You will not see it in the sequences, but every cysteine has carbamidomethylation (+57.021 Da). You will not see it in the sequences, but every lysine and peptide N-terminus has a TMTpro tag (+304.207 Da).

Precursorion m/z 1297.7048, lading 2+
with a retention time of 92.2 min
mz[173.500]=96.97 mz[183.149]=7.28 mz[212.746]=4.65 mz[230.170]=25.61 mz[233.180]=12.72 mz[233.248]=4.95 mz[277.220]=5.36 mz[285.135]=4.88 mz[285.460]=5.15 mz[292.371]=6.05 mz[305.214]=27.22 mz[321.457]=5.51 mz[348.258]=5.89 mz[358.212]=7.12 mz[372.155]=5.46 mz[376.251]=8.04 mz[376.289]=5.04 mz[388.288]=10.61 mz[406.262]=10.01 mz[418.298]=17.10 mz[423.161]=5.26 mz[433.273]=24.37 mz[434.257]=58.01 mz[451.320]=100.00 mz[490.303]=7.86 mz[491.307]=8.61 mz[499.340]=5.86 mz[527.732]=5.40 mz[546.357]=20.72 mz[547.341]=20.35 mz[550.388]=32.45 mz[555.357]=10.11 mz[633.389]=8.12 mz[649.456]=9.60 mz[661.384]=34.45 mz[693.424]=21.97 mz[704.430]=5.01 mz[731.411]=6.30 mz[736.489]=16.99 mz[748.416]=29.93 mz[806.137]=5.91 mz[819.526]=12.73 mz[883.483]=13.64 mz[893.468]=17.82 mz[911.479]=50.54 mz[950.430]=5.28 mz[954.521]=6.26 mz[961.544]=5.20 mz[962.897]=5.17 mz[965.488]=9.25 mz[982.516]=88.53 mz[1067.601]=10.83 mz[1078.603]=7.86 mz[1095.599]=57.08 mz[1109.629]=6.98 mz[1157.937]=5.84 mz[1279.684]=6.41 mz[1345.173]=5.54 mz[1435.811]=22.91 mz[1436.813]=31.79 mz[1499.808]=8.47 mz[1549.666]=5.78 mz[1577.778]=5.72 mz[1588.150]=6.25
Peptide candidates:
1. ELNSYAIPFLGSDM[+15.9949]SVVK, firm
Mods: oxidation on M14 | Molecular formula: C105[13C]14H190N22[15N]4O35S | Theoretical neutral mass: 2593.3959 Da | Share of listed intensity explained: 62% | Bond coverage: 11 of 17 | Source protein: Saccharopine dehydrogenase-like oxidoreductase (Sccpdh, Q6AY30) | Taxon: Rattus norvegicus
Peak annotations:
- y1, 451.320
- b6, 982.516
- b1, 434.257
- b7, 1095.599
- b5, 911.479
- b3, 661.384
- y2, 550.388
- y11-CH4SO iso1, 1436.813
- b4, 748.416
- whole tag, 305.214
- y11-CH4SO, 1435.811
- b2, 547.341
- b5-H2O, 893.468
- y4, 736.489
- a5, 883.483
- y5-CH4SO, 819.526
- a7, 1067.601
- a1, 406.262
- y3, 649.456
- b6-NH3, 965.488
- y11, 1499.808
- a3, 633.389
- y8-CH4SO, 1078.603
- internal IPF, 358.212
- a6, 954.521

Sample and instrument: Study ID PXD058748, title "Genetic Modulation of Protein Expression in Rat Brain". Sample: Rattus norvegicus. Recorded for this sample: material: whole brain. Enzyme used for proteolysis: trypsin. The mass spectrometer used was Orbitrap Fusion, with HCD as the fragmentation method.